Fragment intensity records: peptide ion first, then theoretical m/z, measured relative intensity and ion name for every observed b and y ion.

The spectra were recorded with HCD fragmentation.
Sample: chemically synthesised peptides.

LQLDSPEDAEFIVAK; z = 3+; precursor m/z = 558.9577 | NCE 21
147.113 6 y1
218.150 7 y2
242.150 20 b2
317.218 9 y3
355.234 4 b3
389.229 5 y7 2+
430.302 10 y4
446.742 5 y8 2+
511.264 3 y9 2+
557.293 9 b5
559.790 100 y10 2+
577.371 30 y5
654.346 6 b6
706.413 24 y6
717.362 8 y13 2+
777.451 12 y7
781.391 3 y14 2+
783.388 3 b7
892.477 20 y8
969.452 2 b9
1021.520 6 y9

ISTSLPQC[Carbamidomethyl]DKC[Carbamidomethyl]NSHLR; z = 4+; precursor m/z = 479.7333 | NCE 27
175.119 2 y1
201.123 10 b2
213.135 1 y3 2+
256.651 1 y4 2+
288.203 1 y2
302.171 1 b3
305.492 1 y7 3+
389.203 1 b4
393.687 1 y6 2+
425.262 1 y3
439.864 1 y10 3+
457.735 2 y7 2+
472.215 44 y11 3+
502.287 1 b5
509.910 9 y12 3+
512.294 1 y4
515.248 1 y8 2+
538.921 3 y13 3+
572.603 7 y14 3+
581.271 1 b15 3+
595.264 7 y9 2+
601.614 5 y15 3+
626.337 1 y5
659.293 4 y10 2+
707.819 100 y11 2+
764.361 9 y12 2+
786.368 2 y6
807.877 18 y13 2+
858.401 1 y14 2+
914.463 1 y7
1029.489 1 y8
1189.520 1 y9
1317.579 1 y10
1414.631 1 y11

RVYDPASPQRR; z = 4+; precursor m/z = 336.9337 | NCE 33
175.119 100 y1
256.177 63 b2
271.156 13 y7 3+
278.669 26 y4 2+
322.185 40 y5 2+
357.704 49 y6 2+
406.230 74 y7 2+
419.240 57 b3
534.267 59 b4
556.331 12 y4

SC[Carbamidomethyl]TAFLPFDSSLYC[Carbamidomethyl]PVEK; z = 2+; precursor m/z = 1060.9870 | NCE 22
147.113 1 y1
248.070 3 b2
276.155 2 y2
349.118 3 b3
420.155 8 b4
472.277 14 y4
567.223 21 b5
632.307 10 y5
680.307 43 b6
721.337 4 y12 2+
777.360 1 b7
777.879 5 y13 2+
795.371 5 y6
851.413 1 y14 2+
886.932 1 y15 2+
908.455 2 y7
924.428 1 b8
937.456 3 y16 2+
995.487 2 y8
1039.455 1 b9
1082.519 4 y9
1126.487 1 b10
1197.546 3 y10
1213.519 1 b11
1326.604 1 b12
1344.614 2 y11
1441.667 100 y12
1489.667 2 b13
1554.751 14 y13
1649.697 3 b14
1701.819 6 y14
1772.856 2 y15
1845.819 1 b16
1873.904 1 y16

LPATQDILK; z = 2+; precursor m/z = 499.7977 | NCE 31
147.113 15 y1
211.144 10 b2
260.197 4 y2
282.181 2 b3
373.281 2 y3
443.256 100 y8 2+
488.308 1 y4
616.366 2 y5
626.314 4 b6
717.414 12 y6
739.398 3 b7
788.451 21 y7
885.504 16 y8

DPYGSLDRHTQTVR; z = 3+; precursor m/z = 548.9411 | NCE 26
175.119 2 y1
213.087 12 b2
274.187 1 y2
302.674 1 y5 2+
371.204 1 y6 2+
375.235 1 y3
376.150 7 b3
433.172 3 b4
449.254 9 y7 2+
452.712 1 b8 2+
503.294 2 y4
506.768 4 y8 2+
520.204 1 b5
521.241 2 b9 2+
563.310 7 y9 2+
571.765 2 b10 2+
604.341 3 y5
606.826 17 y10 2+
633.288 1 b6
635.337 100 y11 2+
686.318 1 b12 2+
716.868 61 y12 2+
735.852 1 b13 2+
741.400 1 y6
748.315 1 b7
765.395 2 y13 2+
904.416 1 b8
1041.475 1 b9

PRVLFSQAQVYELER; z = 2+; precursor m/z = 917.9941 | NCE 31
175.119 100 y1
254.161 36 b2
417.246 40 y3
563.822 6 b10 2+
709.875 11 b12 2+
828.473 10 b7
869.468 17 y14 2+
936.479 9 y7
1027.568 10 b9
1126.637 18 b10
1135.574 9 y9
1222.606 38 y10
1289.700 9 b11
1369.675 26 y11
1418.743 44 b12
1482.759 21 y12
1581.827 36 y13
1660.869 60 b14

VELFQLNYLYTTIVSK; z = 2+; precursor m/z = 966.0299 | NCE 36
147.113 5 y1
229.118 100 b2
234.145 23 y2
333.213 20 y3
342.202 37 b3
446.297 10 y4
489.271 4 b4
547.345 11 y5
617.329 3 b5
648.393 15 y6
730.413 2 b6
811.456 16 y7
924.540 10 y8
1007.520 1 b8
1087.603 6 y9
1201.646 10 y10
1314.730 5 y11
1442.789 1 y12
1589.857 1 y13

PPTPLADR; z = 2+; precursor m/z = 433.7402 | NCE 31
175.119 26 y1
195.113 6 b2
286.164 39 y5 2+
290.146 1 y2
296.160 10 b3
336.687 4 y6 2+
361.183 8 y3
385.214 12 y7 2+
474.267 9 y4
506.297 1 b5
571.320 100 y5
672.367 29 y6
692.361 6 b7
769.420 75 y7

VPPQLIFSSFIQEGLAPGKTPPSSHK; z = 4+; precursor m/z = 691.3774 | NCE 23
147.113 4 y1
197.128 7 b2
326.674 4 y6 2+
511.939 10 y15 3+
518.283 18 y10 2+
535.324 6 b5
549.634 20 y16 3+
553.801 12 y11 2+
555.289 6 y5
598.656 6 y17 3+
610.343 6 y12 2+
627.667 4 y18 3+
638.854 57 y13 2+
648.408 18 b6
652.341 9 y6
703.375 65 y14 2+
753.389 6 y7
767.405 100 y15 2+
795.476 12 b7
823.947 43 y16 2+
856.127 12 y24 3+
882.508 5 b8
897.481 10 y17 2+
940.997 6 y18 2+
969.540 16 b9
984.513 7 y19 2+
1035.558 9 y10
1058.047 6 y20 2+
1114.589 3 y21 2+
1116.609 27 b10
1229.693 10 b11